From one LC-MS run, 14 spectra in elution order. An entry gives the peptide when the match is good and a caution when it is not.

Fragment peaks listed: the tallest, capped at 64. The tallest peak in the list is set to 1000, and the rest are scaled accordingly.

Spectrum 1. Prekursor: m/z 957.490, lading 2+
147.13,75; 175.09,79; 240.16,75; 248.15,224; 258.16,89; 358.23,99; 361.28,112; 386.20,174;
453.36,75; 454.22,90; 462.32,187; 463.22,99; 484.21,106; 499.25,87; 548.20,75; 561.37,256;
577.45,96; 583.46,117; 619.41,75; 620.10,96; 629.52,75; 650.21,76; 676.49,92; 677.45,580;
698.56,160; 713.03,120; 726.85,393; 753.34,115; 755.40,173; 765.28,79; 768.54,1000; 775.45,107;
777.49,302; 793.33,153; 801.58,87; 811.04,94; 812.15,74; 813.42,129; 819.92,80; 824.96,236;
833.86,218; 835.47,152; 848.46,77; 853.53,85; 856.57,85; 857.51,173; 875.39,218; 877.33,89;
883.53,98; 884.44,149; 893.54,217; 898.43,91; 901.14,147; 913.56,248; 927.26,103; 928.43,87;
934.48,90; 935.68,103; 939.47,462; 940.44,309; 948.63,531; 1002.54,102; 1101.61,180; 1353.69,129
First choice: unassigned

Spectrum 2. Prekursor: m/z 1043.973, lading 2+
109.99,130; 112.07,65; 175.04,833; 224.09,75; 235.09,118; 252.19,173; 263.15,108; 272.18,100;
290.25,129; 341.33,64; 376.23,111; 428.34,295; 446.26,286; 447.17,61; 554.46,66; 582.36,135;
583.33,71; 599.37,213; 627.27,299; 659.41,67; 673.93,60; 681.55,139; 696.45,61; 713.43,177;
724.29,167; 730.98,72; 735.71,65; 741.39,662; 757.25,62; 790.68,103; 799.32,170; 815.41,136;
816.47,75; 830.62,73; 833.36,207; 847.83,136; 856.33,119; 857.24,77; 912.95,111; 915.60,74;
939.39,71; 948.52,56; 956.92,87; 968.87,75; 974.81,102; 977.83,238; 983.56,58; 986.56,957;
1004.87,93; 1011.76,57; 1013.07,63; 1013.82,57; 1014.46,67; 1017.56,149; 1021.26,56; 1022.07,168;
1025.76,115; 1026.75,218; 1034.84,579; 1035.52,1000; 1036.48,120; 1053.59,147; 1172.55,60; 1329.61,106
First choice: DFLNHNPTNPSW[+31.9898]ADRDR
Probability: 85%
Alternative assignments: something unlisted 15%
Assigned peaks: 986.56 = y16^2+, 175.04 = y1, 741.39 = b6, 1034.84 = parent-H2O^2+, 627.27 = b5, 428.34 = y3-H2O, 446.26 = y3, 599.37 = a5, 833.36 = y6-NH3, 713.43 = a6, 799.32 = y13^2+, 724.29 = b6-NH3, 1017.56 = y8-NH3, 1053.59 = b9, 109.99 = Imm-H, 290.25 = y2, 856.33 = y14^2+, 235.09 = a2, 376.23 = b3, 912.95 = y15^2+, 263.15 = b2, 1329.61 = y11-NH3, 272.18 = y2-H2O, 956.92 = b16^2+, 730.98 = y12^2+, 939.39 = b8, 447.17 = y3 13C, 673.93 = y11^2+

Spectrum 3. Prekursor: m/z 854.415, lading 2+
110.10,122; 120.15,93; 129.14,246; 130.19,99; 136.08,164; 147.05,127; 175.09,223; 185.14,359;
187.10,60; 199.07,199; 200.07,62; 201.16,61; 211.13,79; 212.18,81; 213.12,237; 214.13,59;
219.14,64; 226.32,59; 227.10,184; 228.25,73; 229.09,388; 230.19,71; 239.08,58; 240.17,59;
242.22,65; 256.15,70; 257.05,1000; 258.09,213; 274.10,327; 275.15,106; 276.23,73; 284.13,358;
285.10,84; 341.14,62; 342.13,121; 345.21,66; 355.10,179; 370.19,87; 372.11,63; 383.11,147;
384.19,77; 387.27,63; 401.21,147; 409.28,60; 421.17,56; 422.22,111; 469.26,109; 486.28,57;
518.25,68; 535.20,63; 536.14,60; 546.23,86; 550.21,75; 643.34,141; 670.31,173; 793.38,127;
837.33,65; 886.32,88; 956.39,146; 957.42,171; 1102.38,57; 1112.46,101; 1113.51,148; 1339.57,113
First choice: [+26.0157]-DDLPEGVYNEQFKK
Probability: 75%
Alternative assignments: something unlisted 25%
Assigned peaks: 257.05 = b2, 229.09 = a2, 129.14 = y1-H2O, 670.31 = y11^2+, 136.08 = Imm-Y, 956.39 = y7, 147.05 = y1, 793.38 = y6, 342.13 = a3, 422.22 = y3, 1112.46 = y9, 120.15 = Imm-F, 370.19 = b3, 550.21 = y4, 239.08 = b2-H2O

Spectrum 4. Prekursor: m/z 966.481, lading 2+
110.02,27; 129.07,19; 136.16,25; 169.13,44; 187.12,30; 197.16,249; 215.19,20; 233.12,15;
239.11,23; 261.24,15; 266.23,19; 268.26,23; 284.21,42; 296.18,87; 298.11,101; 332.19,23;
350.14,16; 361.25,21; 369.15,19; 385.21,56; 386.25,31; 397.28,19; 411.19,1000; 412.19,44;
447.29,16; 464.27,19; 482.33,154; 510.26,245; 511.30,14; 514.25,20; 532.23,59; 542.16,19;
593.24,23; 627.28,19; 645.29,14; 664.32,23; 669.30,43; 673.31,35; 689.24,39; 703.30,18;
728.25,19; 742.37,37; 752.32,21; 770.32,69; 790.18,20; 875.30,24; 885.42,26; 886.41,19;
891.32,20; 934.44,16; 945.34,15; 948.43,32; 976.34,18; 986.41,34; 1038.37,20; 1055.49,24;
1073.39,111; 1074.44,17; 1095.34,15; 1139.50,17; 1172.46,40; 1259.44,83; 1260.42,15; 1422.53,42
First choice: [+26.0157]-LGVDVYSVSTDTHFTHK
Probability: 90%
Assigned peaks: 411.19 = b4, 197.16 = b2, 510.26 = b5, 482.33 = a5, 1073.39 = y9, 296.18 = b3, 1259.44 = y11, 770.32 = y6, 532.23 = y4, 385.21 = y3, 169.13 = a2, 412.19 = b4 13C, 669.30 = y5, 284.21 = y2, 1422.53 = y12, 1172.46 = y10, 742.37 = b7-H2O, 673.31 = b6, 986.41 = y8, 110.02 = Imm-H, 885.42 = y7, 136.16 = Imm-Y, 1055.49 = y9-H2O, 268.26 = a3, 514.25 = y4-H2O, 886.41 = y7 13C, 1074.44 = y9 13C, 1260.42 = y11 13C, 511.30 = b5 13C

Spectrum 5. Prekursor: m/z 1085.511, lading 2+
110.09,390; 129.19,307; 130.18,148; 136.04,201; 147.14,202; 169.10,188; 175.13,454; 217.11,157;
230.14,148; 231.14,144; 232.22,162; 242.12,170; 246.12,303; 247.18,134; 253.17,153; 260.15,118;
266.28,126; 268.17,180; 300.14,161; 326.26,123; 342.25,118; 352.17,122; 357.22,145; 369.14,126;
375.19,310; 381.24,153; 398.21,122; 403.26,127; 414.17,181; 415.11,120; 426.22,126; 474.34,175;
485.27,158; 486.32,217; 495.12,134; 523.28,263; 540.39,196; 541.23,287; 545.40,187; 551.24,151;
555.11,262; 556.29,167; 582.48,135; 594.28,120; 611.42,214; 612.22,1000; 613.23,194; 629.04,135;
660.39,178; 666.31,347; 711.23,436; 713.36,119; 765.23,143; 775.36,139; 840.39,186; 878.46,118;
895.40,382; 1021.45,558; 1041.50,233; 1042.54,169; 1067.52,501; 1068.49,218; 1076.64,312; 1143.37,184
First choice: ATLQHDVFDTFPADWH[+57.0215]GR
Probability: 70%
Alternative assignments: something unlisted 30%
Assigned peaks: 612.22 = y4, 175.13 = y1, 110.09 = Imm-H, 895.40 = y7, 666.31 = b6, 1076.64 = parent-H2O^2+, 523.28 = a5, 613.23 = y4 13C, 1143.37 = y9, 414.17 = b4, 268.17 = b3-H2O, 232.22 = y2, 551.24 = b5, 765.23 = b7, 426.22 = y3, 594.28 = y4-H2O, 878.46 = y7-NH3

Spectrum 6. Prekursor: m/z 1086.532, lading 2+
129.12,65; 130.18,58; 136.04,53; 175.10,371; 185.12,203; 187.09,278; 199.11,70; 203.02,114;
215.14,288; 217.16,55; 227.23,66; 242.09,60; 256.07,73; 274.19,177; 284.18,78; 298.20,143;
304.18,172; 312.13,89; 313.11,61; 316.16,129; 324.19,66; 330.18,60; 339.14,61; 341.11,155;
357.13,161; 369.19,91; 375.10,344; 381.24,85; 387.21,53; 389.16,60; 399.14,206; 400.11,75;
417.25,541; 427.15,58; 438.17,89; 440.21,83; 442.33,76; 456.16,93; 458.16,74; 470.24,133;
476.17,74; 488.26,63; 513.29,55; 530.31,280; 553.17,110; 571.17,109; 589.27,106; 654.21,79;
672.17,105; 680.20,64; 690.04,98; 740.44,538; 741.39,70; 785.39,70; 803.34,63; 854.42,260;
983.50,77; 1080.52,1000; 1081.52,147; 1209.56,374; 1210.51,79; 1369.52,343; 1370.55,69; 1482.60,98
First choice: unknown

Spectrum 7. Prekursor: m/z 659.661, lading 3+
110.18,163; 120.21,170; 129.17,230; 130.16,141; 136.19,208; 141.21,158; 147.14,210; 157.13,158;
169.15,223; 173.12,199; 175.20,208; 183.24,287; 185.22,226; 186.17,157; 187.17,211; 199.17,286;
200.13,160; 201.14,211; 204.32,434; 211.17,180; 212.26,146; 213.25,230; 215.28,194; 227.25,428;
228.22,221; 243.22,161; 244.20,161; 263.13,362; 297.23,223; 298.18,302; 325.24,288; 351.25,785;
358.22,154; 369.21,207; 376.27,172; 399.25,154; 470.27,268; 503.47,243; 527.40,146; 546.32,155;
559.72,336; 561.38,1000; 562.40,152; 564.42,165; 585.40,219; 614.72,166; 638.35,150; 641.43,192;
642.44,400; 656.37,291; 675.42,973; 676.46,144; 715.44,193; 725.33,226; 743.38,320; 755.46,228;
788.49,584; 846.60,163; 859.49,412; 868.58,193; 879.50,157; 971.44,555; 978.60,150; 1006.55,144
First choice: APQ[+0.9840]ATGESLDM[+15.9949]AINPIFGK
Probability: 95%
Assigned peaks: 561.38 = y5, 675.42 = y6, 351.25 = y3, 788.49 = y7, 971.44 = b10, 204.32 = y2, 859.49 = y8, 559.72 = b11^2+, 743.38 = b8, 298.18 = b3, 656.37 = b7, 470.27 = b5, 129.17 = y1-H2O, 725.33 = b8-H2O, 169.15 = b2, 187.17 = y2-NH3, 147.14 = y1, 369.21 = b4, 120.21 = Imm-F, 141.21 = a2, 562.40 = y5 13C, 638.35 = b7-H2O, 527.40 = b6, 676.46 = y6 13C, 1006.55 = y9

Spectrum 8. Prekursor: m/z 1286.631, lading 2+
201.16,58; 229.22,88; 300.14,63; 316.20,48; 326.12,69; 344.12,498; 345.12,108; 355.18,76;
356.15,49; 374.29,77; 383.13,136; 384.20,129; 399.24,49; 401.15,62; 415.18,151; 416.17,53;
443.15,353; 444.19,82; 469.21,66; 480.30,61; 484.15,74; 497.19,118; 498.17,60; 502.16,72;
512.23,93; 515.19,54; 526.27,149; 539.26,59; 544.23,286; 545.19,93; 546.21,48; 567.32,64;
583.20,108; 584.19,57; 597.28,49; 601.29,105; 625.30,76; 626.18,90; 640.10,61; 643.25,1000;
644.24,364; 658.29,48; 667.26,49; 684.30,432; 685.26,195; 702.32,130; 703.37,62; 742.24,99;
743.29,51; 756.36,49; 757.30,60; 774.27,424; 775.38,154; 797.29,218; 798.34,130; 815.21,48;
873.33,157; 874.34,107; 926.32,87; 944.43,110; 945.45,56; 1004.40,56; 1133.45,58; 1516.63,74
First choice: [+26.0157]-TTDVTGTIELPEGVEMVMPGDNIK
Probability: 90%
Assigned peaks: 643.25 = y6, 344.12 = b3, 684.30 = b7-H2O, 774.27 = y7, 644.24 = y6 13C, 443.15 = b4, 544.23 = b5, 797.29 = b8-H2O, 685.26 = b7-H2O 13C, 873.33 = y8, 775.38 = y7 13C, 415.18 = a4, 526.27 = b5-H2O, 798.34 = b8-H2O 13C, 702.32 = b7, 944.43 = b9, 583.20 = b6-H2O, 874.34 = y8 13C, 601.29 = b6, 545.19 = b5 13C, 229.22 = b2, 926.32 = b9-H2O, 444.19 = b4 13C, 374.29 = y3, 625.30 = y6-H2O, 326.12 = b3-H2O, 703.37 = b7 13C, 757.30 = y7-NH3, 201.16 = a2, 1133.45 = y10, 945.45 = b9 13C, 1004.40 = y9, 756.36 = y7-H2O, 546.21 = y5, 316.20 = a3

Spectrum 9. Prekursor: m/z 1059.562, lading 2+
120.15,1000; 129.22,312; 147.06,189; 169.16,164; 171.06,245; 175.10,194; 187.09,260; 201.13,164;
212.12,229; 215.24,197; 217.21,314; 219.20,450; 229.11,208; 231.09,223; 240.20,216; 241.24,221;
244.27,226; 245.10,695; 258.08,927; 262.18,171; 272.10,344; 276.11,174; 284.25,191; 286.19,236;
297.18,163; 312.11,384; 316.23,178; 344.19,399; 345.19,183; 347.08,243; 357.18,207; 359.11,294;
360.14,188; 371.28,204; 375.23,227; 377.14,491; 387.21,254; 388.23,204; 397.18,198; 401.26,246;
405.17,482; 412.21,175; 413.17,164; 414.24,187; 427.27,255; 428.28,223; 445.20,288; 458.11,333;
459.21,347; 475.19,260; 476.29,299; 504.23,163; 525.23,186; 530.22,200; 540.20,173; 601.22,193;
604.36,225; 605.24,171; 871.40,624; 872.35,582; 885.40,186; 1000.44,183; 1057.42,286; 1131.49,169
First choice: no confident match

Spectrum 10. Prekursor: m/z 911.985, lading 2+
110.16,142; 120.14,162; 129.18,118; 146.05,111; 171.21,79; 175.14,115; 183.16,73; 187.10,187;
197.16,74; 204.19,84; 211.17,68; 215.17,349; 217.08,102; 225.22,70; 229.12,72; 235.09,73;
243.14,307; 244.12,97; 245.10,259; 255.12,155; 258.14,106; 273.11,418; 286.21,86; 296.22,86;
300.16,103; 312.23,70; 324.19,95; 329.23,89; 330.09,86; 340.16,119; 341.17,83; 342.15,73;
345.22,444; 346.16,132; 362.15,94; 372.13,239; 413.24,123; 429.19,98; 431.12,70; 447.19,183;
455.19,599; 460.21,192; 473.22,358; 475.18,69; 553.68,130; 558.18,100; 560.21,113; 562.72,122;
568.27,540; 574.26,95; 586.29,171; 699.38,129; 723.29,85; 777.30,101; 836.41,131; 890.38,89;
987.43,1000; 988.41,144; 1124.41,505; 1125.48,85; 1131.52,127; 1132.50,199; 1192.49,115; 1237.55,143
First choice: [+26.0157]-M[+15.9949]VVTLIHPIAMDDGLR
Probability: 85%
Alternative assignments: something unlisted 15%
Assigned peaks: 987.43 = y9, 455.19 = b4-H2O, 568.27 = b5-H2O, 1124.41 = y10, 345.22 = y3, 273.11 = b2, 473.22 = b4, 245.10 = a2, 372.13 = b3, 460.21 = y4, 586.29 = b5, 255.12 = b2-H2O, 988.41 = y9 13C, 1237.55 = y11, 110.16 = Imm-H, 836.41 = b7, 699.38 = b6, 562.72 = y10^2+, 175.14 = y1, 146.05 = a1, 777.30 = y7, 558.18 = y5-NH3, 890.38 = y8, 1125.48 = y10 13C

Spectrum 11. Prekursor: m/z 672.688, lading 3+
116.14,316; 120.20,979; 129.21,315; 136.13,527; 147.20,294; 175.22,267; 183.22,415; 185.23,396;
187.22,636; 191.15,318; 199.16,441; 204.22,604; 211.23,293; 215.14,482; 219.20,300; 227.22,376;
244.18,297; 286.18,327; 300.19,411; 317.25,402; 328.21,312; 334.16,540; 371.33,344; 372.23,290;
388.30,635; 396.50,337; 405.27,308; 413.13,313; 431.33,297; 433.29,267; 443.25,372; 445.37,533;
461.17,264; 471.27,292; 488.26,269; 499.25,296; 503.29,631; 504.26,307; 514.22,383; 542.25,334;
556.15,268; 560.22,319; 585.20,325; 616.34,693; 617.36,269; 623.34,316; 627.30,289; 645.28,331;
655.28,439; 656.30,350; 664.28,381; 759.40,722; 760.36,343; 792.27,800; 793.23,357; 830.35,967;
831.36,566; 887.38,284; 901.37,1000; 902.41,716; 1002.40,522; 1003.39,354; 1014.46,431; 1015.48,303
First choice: FADVAC[+57.0215]AGPLLAAE[+14.0157]LDALGK
Probability: 90%
Assigned peaks: 901.37 = y9, 120.20 = Imm-F, 830.35 = y8, 792.27 = b8 or y16^2+, 759.40 = y7, 902.41 = y9 13C, 616.34 = y6, 388.30 = y4, 503.29 = y5, 204.22 = y2, 831.36 = y8 13C, 334.16 = b3, 1002.40 = b10, 1014.46 = y10, 317.25 = y3, 664.28 = b6, 1003.39 = b10 13C, 760.36 = y7 13C, 191.15 = a2, 1015.48 = y10 13C, 219.20 = b2, 499.25 = y10-NH3^2+ or y10-H2O^2+, 147.20 = y1, 617.36 = y6 13C, 433.29 = b4

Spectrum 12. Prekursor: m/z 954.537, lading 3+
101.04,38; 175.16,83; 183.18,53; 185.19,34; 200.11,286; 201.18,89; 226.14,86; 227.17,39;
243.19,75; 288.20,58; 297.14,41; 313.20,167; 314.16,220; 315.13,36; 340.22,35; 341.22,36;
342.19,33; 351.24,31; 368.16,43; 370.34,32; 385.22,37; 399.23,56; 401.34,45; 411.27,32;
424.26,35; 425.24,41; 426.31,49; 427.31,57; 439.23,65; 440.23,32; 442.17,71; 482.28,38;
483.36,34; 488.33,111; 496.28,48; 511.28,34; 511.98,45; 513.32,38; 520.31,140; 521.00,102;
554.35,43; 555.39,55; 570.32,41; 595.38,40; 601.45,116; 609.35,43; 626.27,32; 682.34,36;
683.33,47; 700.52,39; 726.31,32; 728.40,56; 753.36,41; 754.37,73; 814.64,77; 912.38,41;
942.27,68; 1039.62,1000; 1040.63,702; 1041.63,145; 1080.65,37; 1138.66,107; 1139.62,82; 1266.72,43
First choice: AQILQQ[+0.9840]AGTSVLAQANQVPQNVLSLLR
Probability: 50%
Alternative assignments: AQILQ[+0.9840]QAGTSVLAQANQVPQNVLSLLR 35%; AQ[+0.9840]ILQQAGTSVLAQANQVPQNVLSLLR 5%
The doubt is over which residue is modified.
Assigned peaks (top candidate): 1039.62 = y9, 1040.63 = y9 13C, 200.11 = b2, 313.20 = b3, 520.31 = y9^2+, 601.45 = y5, 488.33 = y4, 1138.66 = y10, 175.16 = y1, 1139.62 = y10 13C, 814.64 = y7, 754.37 = b7, 288.20 = y2, 183.18 = b2-NH3, 426.31 = b4, 683.33 = b6, 401.34 = y3, 554.35 = b5, 1266.72 = y11, 700.52 = y6, 1080.65 = b11-H2O

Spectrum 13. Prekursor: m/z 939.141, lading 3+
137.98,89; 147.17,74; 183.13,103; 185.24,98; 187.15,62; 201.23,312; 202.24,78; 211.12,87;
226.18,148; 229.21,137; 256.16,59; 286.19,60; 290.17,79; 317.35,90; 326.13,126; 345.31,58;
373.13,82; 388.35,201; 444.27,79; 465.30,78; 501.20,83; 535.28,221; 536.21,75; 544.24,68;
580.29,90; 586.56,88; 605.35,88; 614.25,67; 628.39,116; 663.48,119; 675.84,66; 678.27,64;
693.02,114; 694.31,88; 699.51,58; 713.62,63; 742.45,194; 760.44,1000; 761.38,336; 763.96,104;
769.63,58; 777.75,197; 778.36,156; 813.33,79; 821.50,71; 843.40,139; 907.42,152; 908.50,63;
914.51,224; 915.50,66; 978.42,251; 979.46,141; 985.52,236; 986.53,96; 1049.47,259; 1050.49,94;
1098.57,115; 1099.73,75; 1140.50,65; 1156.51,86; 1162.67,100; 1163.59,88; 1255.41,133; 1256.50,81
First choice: EVDW[+31.9898]TQLDHVIDAVIAAM[+15.9949]PQFAGIK
Probability: 85%
Alternative assignments: something unlisted 15%
Assigned peaks: 760.44 = y7, 761.38 = y7 13C, 201.23 = a2, 1049.47 = y10, 978.42 = y9, 535.28 = y5, 388.35 = y4, 777.75 = b13^2+, 742.45 = b12^2+ or y7-H2O, 907.42 = y8, 979.46 = y9 13C, 229.21 = b2, 1255.41 = b10, 326.13 = b3-H2O, 663.48 = y6, 628.39 = b10^2+, 1162.67 = y11, 1050.49 = y10 13C, 317.35 = y3, 1163.59 = y11 13C, 211.12 = b2-H2O, 1156.51 = b9, 1256.50 = b10 13C, 536.21 = y5 13C, 147.17 = y1, 821.50 = y16-H2O^2+, 544.24 = b4-H2O, 908.50 = y8 13C

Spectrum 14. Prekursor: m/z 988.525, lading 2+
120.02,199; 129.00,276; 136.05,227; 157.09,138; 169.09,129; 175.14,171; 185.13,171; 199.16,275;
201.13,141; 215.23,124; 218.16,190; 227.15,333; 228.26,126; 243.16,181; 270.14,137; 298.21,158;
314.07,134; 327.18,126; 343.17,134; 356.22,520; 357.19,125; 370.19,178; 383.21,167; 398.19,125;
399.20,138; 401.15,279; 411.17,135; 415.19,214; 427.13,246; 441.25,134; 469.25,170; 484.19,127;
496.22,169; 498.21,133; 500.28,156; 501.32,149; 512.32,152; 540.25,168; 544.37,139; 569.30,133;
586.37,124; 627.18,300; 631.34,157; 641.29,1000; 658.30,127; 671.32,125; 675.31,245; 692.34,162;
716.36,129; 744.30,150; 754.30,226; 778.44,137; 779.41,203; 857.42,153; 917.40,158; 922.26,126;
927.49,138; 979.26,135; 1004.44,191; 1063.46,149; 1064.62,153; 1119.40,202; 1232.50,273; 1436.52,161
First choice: IIELAGFLDSYIPE[+14.0157]PER
Probability: 45%
Alternative assignments: IIELAGFLDSYIPEPE[+14.0157]R 40%
The doubt is over which residue is modified.
Assigned peaks (top candidate): 641.29 = y5, 356.22 = b3, 227.15 = b2, 401.15 = y3, 199.16 = a2, 1232.50 = y10, 136.05 = Imm-Y, 754.30 = y6 or y13^2+, 1119.40 = y9, 120.02 = Imm-F, 1004.44 = y8, 175.14 = y1, 469.25 = b4, 540.25 = b5, 1436.52 = y12, 917.40 = y7, 857.42 = b8, 512.32 = a5, 744.30 = b7, 157.09 = y1-H2O, 441.25 = a4, 569.30 = a6, 716.36 = a7, 357.19 = b3 13C

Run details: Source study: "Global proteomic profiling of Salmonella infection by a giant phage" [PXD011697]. The sample analysed here came from Salmonella phage SPN3US. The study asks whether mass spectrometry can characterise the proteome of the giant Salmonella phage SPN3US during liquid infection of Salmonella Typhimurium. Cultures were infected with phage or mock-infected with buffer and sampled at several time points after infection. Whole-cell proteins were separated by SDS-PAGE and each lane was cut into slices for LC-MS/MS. Recorded for this sample: material: cells; medium: M9CA medium with glucose. Enzyme: trypsin. Source instrument: Orbitrap Fusion Lumos. Expect fragment mass errors of up to 0.5 m/z.